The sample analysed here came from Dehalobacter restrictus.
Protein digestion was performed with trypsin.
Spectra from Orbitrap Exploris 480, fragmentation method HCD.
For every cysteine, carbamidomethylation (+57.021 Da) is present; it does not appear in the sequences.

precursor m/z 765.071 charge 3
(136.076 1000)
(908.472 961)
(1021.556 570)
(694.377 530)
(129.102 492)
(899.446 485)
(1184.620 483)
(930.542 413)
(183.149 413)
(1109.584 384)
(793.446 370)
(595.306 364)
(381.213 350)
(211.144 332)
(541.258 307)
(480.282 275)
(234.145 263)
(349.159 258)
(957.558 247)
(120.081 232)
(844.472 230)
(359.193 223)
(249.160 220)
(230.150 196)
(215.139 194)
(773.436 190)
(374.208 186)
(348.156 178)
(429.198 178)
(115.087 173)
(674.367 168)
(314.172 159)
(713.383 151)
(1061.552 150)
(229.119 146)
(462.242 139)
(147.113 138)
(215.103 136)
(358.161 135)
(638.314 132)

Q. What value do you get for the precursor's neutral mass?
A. Using (m/z − 1.00728) × 3, the mass is 2292.191 Da.

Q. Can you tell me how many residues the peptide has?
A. It has 21 residues.

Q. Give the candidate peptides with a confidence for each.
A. TKEPGSLGEPLYLDVVDVFSK
ID confidence: 99%

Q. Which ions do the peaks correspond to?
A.
ion	m/z
imm F	120.081
y1-H2O	129.102
imm Y	136.076
y1	147.113
int. PL-CO	183.149
int. PL	211.144
int. DV	215.103
int. LD	229.119
b2	230.150
y2	234.145
int. DVV	314.172
b3	359.193
int. PLY	374.208
y3	381.213
int. DVVD	429.198
y4	480.282
int. PGSLGE	541.258
y5	595.306
y6	694.377
b7	713.383
y7	793.446
b9	899.446
y8	908.472
y9	1021.556
b11	1109.584
y10	1184.620

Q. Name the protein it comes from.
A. Pyruvate:ferredoxin oxidoreductase (nifJ, A0A857DFJ8), residues 329 to 349.

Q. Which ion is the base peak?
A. Assignment for m/z 136.076: imm Y, i.e. the immonium ion of tyrosine.